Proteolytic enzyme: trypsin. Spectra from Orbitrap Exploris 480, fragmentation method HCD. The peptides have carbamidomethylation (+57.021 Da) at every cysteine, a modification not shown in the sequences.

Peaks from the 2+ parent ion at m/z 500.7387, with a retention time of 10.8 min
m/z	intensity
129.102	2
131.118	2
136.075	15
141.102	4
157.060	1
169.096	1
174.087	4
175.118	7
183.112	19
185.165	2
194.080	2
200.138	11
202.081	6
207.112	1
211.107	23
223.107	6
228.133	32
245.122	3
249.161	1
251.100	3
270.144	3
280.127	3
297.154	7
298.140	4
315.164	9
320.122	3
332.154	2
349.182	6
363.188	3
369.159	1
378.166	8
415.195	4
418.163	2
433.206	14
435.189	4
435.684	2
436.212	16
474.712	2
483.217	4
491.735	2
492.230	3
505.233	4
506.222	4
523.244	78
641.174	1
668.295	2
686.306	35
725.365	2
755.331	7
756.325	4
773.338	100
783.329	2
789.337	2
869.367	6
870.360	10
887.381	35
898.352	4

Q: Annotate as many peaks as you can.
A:
175.118,y1 +R
349.182,y3 +SS
436.212,y4 +S
523.244,y5 +S
686.306,y6 +Y
773.338,y7 +S
887.381,y8 +N
228.133,b2 +LN
315.164,b3 +S
245.122,y2-17
332.154,y3-17
505.233,y5-18
506.222,y5-17
668.295,y6-18
755.331,y7-18
378.166,y7-18^2+
869.367,y8-18
870.360,y8-17
435.189,y8-18^2+
435.684,y8-17^2+
211.107,b2-17
297.154,b3-18
298.140,b3-17
200.138,a2
491.735,prec-18^2+
174.087,internal-NS-28
202.081,internal-NS
223.107,internal-SY-28
251.100,internal-SY
136.075,immonium Y

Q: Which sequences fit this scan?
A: LNSYSSSSR 0.99

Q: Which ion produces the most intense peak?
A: It is y7 at m/z 773.338: the last 7 residues (SYSSSSR), charge 1+.